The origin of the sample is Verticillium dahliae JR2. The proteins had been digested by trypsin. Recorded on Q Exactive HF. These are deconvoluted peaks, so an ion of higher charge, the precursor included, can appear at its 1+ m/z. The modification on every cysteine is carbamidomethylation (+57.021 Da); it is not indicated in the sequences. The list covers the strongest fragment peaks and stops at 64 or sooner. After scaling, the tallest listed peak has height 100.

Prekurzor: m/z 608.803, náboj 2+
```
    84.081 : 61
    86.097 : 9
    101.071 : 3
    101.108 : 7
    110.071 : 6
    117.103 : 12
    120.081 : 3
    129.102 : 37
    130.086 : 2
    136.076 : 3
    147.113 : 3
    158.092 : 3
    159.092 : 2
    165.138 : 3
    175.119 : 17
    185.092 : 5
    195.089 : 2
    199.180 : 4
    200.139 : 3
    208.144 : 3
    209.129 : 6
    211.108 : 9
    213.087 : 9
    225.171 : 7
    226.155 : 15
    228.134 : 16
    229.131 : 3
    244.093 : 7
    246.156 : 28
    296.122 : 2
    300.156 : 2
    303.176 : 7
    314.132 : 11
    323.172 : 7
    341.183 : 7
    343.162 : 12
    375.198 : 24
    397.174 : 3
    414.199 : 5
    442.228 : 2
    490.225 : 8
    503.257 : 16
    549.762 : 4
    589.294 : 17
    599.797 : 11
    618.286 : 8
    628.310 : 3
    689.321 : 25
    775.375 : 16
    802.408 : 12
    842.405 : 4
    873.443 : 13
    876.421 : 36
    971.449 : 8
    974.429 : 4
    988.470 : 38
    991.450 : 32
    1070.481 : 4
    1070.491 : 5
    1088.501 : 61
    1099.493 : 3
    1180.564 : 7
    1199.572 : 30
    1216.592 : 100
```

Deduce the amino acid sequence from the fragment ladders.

The neutral mass is 1215.591 Da for the 2+ precursor at m/z 608.803.

Starting from water plus a proton (19.018), the y series reads from the C-terminus:
y1 175.119: +156.101 = R
y2 246.156: +71.037 = A
y3 375.198: +129.042 = E
y4 490.225: +115.027 = D
y5 589.294: +99.069 = V
y6 775.375: +186.081 = W
y7 876.421: +101.046 = T
y8 991.450: +115.029 = D
y9 1088.501: +97.051 = P
Last y ion to whole peptide (MH+): 128.10 = K

b series, reading in from the N-terminus, initial value a proton (1.007):
b2 226.155: +225.148 = a gap that could be K + P
b3 341.183: +115.028 = D
b4 442.228: +101.045 = T
b5 628.310: +186.082 = W
b7 842.405: +214.095 = a gap that could be D + V
b8 971.449: +129.044 = E
Subtract the last b ion from the whole peptide (MH+, less water): 227.14 = a gap that could be A + R, or L/I + N, or Q + V

For the matched peptide, KPDTWVDEAR, the calculated mass is 1215.588 Da.

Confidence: confident, 99%
Peak identities:
175.119: y1
246.156: y2
375.198: y3
490.225: y4
589.294: y5
775.375: y6
876.421: y7
991.450: y8
1088.501: y9
226.155: b2
341.183: b3
442.228: b4
628.310: b5
842.405: b7
971.449: b8
158.092: y1-NH3
229.131: y2-NH3
974.429: y8-NH3
1070.491: y9-H2O
208.144: b2-H2O
209.129: b2-NH3
323.172: b3-H2O
101.108: a1
599.797: precursor-H2O²⁺
1216.592: precursor
296.122: internal PDT-H2O
314.132: internal PDT
84.081: Imm-K-NH3
159.092: Imm-W